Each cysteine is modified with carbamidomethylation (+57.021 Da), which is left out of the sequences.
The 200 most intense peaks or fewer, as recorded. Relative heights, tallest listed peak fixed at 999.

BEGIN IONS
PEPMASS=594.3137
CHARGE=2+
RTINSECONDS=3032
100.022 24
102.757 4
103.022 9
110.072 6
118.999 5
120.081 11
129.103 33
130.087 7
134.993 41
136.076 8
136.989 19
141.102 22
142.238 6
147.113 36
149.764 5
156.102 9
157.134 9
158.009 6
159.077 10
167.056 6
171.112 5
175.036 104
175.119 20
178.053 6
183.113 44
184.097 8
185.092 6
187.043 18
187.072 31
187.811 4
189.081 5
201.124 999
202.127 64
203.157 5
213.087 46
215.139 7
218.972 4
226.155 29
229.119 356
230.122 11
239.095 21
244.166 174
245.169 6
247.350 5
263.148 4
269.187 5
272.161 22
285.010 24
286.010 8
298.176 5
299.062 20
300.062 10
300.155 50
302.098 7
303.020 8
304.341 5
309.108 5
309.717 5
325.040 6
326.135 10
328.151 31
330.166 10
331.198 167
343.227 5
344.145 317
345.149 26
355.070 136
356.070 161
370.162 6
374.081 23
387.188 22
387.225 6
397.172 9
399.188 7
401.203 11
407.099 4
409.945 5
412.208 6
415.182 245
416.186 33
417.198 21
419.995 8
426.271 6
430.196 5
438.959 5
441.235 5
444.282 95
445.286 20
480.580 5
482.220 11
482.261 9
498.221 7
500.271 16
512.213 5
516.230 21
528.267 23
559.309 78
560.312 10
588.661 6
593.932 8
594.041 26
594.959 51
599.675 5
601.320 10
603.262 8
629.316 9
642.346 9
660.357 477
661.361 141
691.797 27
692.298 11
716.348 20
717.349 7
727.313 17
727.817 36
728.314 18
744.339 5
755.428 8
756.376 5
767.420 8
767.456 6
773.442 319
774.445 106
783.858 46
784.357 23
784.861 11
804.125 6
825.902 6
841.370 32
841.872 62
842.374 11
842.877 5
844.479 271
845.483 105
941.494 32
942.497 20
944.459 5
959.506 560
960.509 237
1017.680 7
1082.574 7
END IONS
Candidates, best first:
#1 DLDAITDISPK (99%)
PTMs: none | Formula: C51H86N12O20 | Error: +4.0 ppm | Share of listed intensity explained: 78% | From protein: Zinc finger protein with KRAB and SCAN domains 5 (ZKSCAN5, Q9Y2L8)
Matched peaks:
129.103	y1-H2O
130.087	y1-NH3
147.113	y1
159.077	DA-CO internal
185.092	SP internal
187.072	DA internal
201.124	a2
202.127	a2 iso1
215.139	IT internal
226.155	y2-H2O
229.119	b2
230.122	b2 iso1
244.166	y2
245.169	y2 iso1
298.176	ISP internal
300.155	LDA internal
326.135	b3-H2O
330.166	ITD internal
331.198	y3
344.145	b3
345.149	b3 iso1
387.188	a4
387.225	y7++
397.172	b4-H2O
401.203	DAIT internal
415.182	b4
416.186	b4 iso1
417.198	TDIS internal
426.271	y4-H2O
444.282	y4
445.286	y4 iso1
500.271	a5
528.267	b5
559.309	y5
560.312	y5 iso1
601.320	a6
629.316	b6
642.346	y6-H2O
660.357	y6
661.361	y6 iso1
716.348	a7
717.349	a7 iso1
744.339	b7
755.428	y7-H2O
773.442	y7
774.445	y7 iso1
844.479	y8
845.483	y8 iso1
941.494	y9-H2O
942.497	y9-H2O iso1
944.459	b9
959.506	y9
960.509	y9 iso1

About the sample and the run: Taxonomy: Homo sapiens. Sample conditions: strain: U2OS; material: cells; method: Q Exactive HF; fraction: F1. Digestion protease: trypsin. Fragmentation was carried out by HCD.